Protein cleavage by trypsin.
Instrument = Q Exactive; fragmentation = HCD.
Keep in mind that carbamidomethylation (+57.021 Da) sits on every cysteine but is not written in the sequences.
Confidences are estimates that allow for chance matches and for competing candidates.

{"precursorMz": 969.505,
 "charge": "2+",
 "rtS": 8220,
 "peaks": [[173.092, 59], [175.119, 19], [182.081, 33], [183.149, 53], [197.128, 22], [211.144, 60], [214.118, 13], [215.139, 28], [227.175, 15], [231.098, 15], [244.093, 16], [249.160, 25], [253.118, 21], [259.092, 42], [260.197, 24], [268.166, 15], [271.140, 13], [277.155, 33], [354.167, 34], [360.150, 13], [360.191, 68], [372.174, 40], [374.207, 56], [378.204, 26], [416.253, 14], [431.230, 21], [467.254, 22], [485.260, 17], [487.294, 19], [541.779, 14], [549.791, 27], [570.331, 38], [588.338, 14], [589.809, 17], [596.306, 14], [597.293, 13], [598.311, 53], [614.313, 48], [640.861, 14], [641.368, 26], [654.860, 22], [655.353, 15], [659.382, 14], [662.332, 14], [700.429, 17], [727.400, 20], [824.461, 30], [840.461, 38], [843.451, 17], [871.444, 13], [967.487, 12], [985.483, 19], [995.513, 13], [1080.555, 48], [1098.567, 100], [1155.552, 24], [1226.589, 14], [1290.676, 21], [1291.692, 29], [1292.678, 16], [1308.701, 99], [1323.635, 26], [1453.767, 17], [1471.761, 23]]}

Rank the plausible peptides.
EEILKEENLPIYLTAY
Confidence: very high
Runners-up: none

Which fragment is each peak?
{"int(TA)": 173.092, "y1": 182.081, "int(LP-CO)": 183.149, "int(LT-H2O)": 197.128, "int(LP)": 211.144, "int(LT)": 215.139, "int(IL)": 227.175, "a2": 231.098, "int(EN)": 244.093, "int(IY-CO)": 249.160, "y2": 253.118, "b2": 259.092, "int(IY)": 277.155, "y3": 354.167, "int(YLT-H2O)": 360.191, "b3": 372.174, "int(PIY)": 374.207, "int(YLT)": 378.204, "y4": 467.254, "b4": 485.260, "int(LPIY)": 487.294, "b9 2+": 549.791, "int(PIYLT)": 588.338, "b10-NH3 2+": 589.809, "b10 2+": 598.311, "b11 2+": 654.860, "y7": 840.461, "b14 2+": 843.451, "b7": 871.444, "b8-H2O": 967.487, "b8": 985.483, "b9-H2O": 1080.555, "b9": 1098.567, "b11-H2O": 1290.676, "b11-NH3": 1291.692, "b11": 1308.701, "y12": 1453.767, "b12": 1471.761}

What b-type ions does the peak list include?
b2, b3, b4, b7, b8, b9, b10, b11, b12 and b14.

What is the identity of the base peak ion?
m/z 1098.567 is labelled b9, which refers to the first 9 residues (EEILKEENL), charge 1+.

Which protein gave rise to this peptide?
Serine--tRNA ligase (serS, O66647), residues 242 to 257.